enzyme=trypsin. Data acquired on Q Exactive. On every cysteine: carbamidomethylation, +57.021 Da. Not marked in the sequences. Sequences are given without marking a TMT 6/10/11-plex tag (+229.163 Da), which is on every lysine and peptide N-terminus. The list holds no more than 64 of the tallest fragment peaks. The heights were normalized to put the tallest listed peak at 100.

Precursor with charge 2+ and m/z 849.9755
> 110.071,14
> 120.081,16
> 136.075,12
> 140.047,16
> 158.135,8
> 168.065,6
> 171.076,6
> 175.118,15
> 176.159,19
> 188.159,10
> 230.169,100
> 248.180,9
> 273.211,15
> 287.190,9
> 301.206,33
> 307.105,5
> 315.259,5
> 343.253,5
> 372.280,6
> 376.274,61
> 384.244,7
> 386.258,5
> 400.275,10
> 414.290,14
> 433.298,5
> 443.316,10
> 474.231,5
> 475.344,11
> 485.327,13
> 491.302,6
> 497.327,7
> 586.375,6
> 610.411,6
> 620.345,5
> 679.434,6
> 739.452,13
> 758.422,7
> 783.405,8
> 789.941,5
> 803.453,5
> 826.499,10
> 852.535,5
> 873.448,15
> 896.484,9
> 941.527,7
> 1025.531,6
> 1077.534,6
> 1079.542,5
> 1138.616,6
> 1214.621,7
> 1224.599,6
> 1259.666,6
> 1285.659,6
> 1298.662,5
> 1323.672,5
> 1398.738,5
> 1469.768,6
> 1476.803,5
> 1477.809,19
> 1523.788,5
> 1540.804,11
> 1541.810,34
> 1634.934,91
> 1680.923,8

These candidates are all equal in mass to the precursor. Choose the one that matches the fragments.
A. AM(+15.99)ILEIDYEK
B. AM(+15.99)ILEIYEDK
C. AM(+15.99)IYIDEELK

(B)

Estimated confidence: very likely
Competing matches: AIM(+15.99)LEIYEDK - long shot
Ions assigned (top candidate):
y1 376.274
y2 491.302
y3 620.345
y4 783.405
y5 896.484
y6 1025.531
y7 1138.616
y9 1398.738
b1 301.206
b5 803.453
b9 1323.672
b2-CH4SO 384.244
b3-CH4SO 497.327
b4-CH4SO 610.411
b5-CH4SO 739.452
b6-CH4SO 852.535
b9-CH4SO 1259.666
a1 273.211
imm Y 136.075
intact tag 230.169